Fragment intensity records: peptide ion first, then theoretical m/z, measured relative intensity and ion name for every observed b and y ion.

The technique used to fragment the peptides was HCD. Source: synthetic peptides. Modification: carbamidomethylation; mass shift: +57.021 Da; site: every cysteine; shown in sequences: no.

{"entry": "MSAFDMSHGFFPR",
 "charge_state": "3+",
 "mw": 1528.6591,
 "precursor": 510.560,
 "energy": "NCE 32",
 "peaks": [[175.119, 26, "y1"], [219.080, 26, "b2"], [272.172, 28, "y2"], [380.698, 47, "y6^2"], [419.240, 20, "y3"], [424.214, 24, "y7^2"], [489.734, 31, "y8^2"], [547.248, 53, "y9^2"], [552.212, 4, "b5"], [566.309, 20, "y4"], [620.782, 74, "y10^2"], [623.330, 100, "y5"], [656.301, 41, "y11^2"], [699.817, 71, "y12^2"], [760.389, 71, "y6"], [847.421, 65, "y7"], [978.461, 37, "y8"], [1093.488, 41, "y9"], [1240.557, 13, "y10"]]}

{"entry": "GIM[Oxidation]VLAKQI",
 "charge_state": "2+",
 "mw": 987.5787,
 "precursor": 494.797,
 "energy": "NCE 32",
 "peaks": [[132.102, 28, "y1"], [171.113, 59, "b2"], [260.160, 28, "y2"], [318.148, 100, "b3"], [388.255, 47, "y3"], [409.744, 6, "y7^2"], [417.217, 22, "b4"], [459.293, 43, "y4"], [530.301, 5, "b5"], [572.377, 42, "y5"], [601.338, 12, "b6"], [671.445, 21, "y6"], [818.480, 23, "y7"], [857.491, 9, "b8"]]}

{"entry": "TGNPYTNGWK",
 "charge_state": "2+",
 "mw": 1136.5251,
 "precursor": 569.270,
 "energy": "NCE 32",
 "peaks": [[147.113, 8, "y1"], [159.076, 28, "b2"], [273.119, 22, "b3"], [333.192, 4, "y2"], [390.214, 9, "y3"], [433.214, 49, "y7^2"], [490.235, 3, "y8^2"], [504.257, 10, "y4"], [533.235, 3, "b5"], [605.304, 28, "y5"], [768.367, 21, "y6"], [865.420, 100, "y7"], [979.463, 6, "y8"], [1036.485, 4, "y9"]]}

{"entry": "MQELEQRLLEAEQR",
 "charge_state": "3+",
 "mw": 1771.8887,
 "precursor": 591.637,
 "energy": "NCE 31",
 "peaks": [[175.119, 3, "y1"], [260.106, 16, "b2"], [303.178, 11, "y2"], [389.149, 5, "b3"], [432.220, 2, "y3"], [458.221, 2, "b7^2"], [503.257, 7, "y4"], [507.788, 2, "y8^2"], [571.817, 17, "y9^2"], [632.300, 9, "y5"], [636.339, 17, "y10^2"], [692.881, 32, "y11^2"], [745.384, 5, "y6"], [757.402, 100, "y12^2"], [821.431, 34, "y13^2"], [858.468, 3, "y7"]]}

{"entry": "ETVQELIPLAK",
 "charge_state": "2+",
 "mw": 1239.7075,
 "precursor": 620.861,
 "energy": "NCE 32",
 "peaks": [[147.113, 4, "y1"], [218.150, 12, "y2"], [231.098, 10, "b2"], [330.166, 1, "b3"], [331.234, 3, "y3"], [428.287, 100, "y4"], [456.282, 2, "y8^2"], [458.225, 2, "b4"], [541.371, 15, "y5"], [587.267, 2, "b5"], [654.455, 16, "y6"], [700.351, 1, "b6"], [783.497, 27, "y7"], [911.556, 17, "y8"], [1010.624, 6, "y9"]]}

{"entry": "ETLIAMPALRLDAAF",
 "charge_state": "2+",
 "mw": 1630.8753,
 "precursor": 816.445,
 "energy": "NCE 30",
 "peaks": [[166.086, 5, "y1"], [231.098, 8, "b2"], [237.123, 6, "y2"], [308.160, 6, "y3"], [344.182, 22, "b3"], [457.266, 7, "b4"], [528.303, 15, "b5"], [973.547, 100, "y9"], [1104.587, 28, "y10"], [1175.624, 41, "y11"], [1288.708, 13, "y12"]]}

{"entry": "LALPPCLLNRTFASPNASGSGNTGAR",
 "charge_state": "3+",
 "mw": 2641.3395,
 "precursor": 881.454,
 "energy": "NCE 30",
 "peaks": [[175.119, 8, "y1"], [185.128, 48, "b2"], [298.213, 12, "b3"], [544.758, 24, "y12^2"], [575.290, 8, "y6"], [588.274, 4, "y13^2"], [662.322, 4, "y7"], [719.343, 20, "y8"], [806.375, 32, "y9"], [877.412, 16, "y10"], [882.922, 8, "y18^2"], [939.464, 12, "y19^2"], [991.455, 12, "y11"], [996.006, 12, "y20^2"], [1076.022, 16, "y21^2"], [1088.508, 28, "y12"], [1124.548, 72, "y22^2"], [1173.074, 100, "y23^2"], [1175.540, 8, "y13"], [1229.616, 4, "y24^2"], [1246.577, 4, "y14"]]}

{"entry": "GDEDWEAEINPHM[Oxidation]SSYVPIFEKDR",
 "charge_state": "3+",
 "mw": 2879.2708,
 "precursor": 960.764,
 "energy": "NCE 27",
 "peaks": [[173.056, 12, "b2"], [175.119, 14, "y1"], [302.098, 14, "b3"], [417.125, 23, "b4"], [418.241, 6, "y3"], [452.748, 32, "y7^2"], [502.282, 3, "y8^2"], [547.283, 3, "y4"], [603.205, 25, "b5"], [694.352, 12, "y5"], [732.247, 19, "b6"], [744.364, 9, "y12^2"], [803.284, 13, "b7"], [812.893, 38, "y13^2"], [861.419, 72, "y14^2"], [904.489, 84, "y7"], [918.441, 35, "y15^2"], [932.327, 16, "b8"], [974.983, 32, "y16^2"], [1039.504, 39, "y17^2"], [1045.411, 12, "b9"], [1075.023, 100, "y18^2"], [1139.544, 71, "y19^2"], [1159.454, 4, "b10"], [1166.620, 7, "y9"], [1232.584, 22, "y20^2"], [1253.652, 7, "y10"], [1290.097, 10, "y21^2"], [1340.684, 12, "y11"]]}

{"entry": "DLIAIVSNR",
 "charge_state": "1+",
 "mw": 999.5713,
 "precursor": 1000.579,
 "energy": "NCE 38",
 "peaks": [[175.119, 28, "y1"], [229.118, 50, "b2"], [289.162, 7, "y2"], [342.202, 100, "b3"], [376.194, 9, "y3"], [413.239, 100, "b4"], [475.262, 8, "y4"], [526.324, 14, "b5"], [588.346, 5, "y5"], [659.383, 5, "y6"], [772.468, 2, "y7"], [885.552, 33, "y8"]]}

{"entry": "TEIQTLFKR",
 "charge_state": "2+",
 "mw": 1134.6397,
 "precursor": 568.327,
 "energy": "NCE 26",
 "peaks": [[175.119, 13, "y1"], [231.098, 79, "b2"], [303.214, 7, "y2"], [344.182, 16, "b3"], [396.740, 8, "y6^2"], [450.282, 16, "y3"], [453.282, 100, "y7^2"], [472.240, 5, "b4"], [517.803, 13, "y8^2"], [563.366, 19, "y4"], [573.288, 5, "b5"], [664.414, 53, "y5"], [686.372, 3, "b6"], [792.473, 66, "y6"], [905.557, 54, "y7"], [1034.599, 2, "y8"]]}

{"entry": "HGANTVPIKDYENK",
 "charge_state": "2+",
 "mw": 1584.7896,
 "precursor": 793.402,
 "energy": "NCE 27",
 "peaks": [[147.113, 6, "y1"], [195.088, 29, "b2"], [261.156, 32, "y2"], [266.125, 14, "b3"], [380.168, 18, "b4"], [390.198, 6, "y3"], [481.215, 8, "b5"], [517.275, 4, "b10^2"], [553.262, 28, "y4"], [580.284, 72, "b6"], [598.807, 4, "b11^2"], [663.328, 6, "b12^2"], [668.289, 14, "y5"], [696.362, 6, "y12^2"], [720.349, 19, "b13^2"], [724.873, 35, "y13^2"], [790.421, 12, "b8"], [796.384, 9, "y6"], [918.516, 9, "b9"], [1006.520, 100, "y8"], [1033.542, 18, "b10"], [1105.589, 13, "y9"], [1196.606, 6, "b11"], [1320.679, 9, "y11"], [1325.648, 22, "b12"], [1391.717, 14, "y12"], [1448.738, 12, "y13"]]}

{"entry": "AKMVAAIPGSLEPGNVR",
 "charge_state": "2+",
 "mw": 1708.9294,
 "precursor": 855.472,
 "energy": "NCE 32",
 "peaks": [[175.119, 2, "y1"], [200.139, 6, "b2"], [331.180, 5, "b3"], [430.248, 6, "b4"], [501.285, 6, "b5"], [542.305, 16, "y5"], [572.323, 14, "b6"], [685.407, 22, "b7"], [928.485, 3, "y9"], [1025.537, 100, "y10"], [1138.621, 10, "y11"], [1209.659, 10, "y12"], [1280.696, 10, "y13"], [1379.764, 4, "y14"], [1510.805, 2, "y15"]]}

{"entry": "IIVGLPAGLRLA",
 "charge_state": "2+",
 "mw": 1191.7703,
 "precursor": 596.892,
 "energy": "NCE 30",
 "peaks": [[227.175, 31, "b2"], [326.244, 4, "b3"], [349.221, 17, "y7^2"], [383.265, 28, "b4"], [405.763, 2, "y8^2"], [496.349, 4, "b5"], [529.346, 3, "y5"], [600.383, 3, "y6"], [697.436, 100, "y7"], [810.520, 4, "y8"], [867.541, 28, "y9"], [966.609, 42, "y10"], [1079.693, 2, "y11"]]}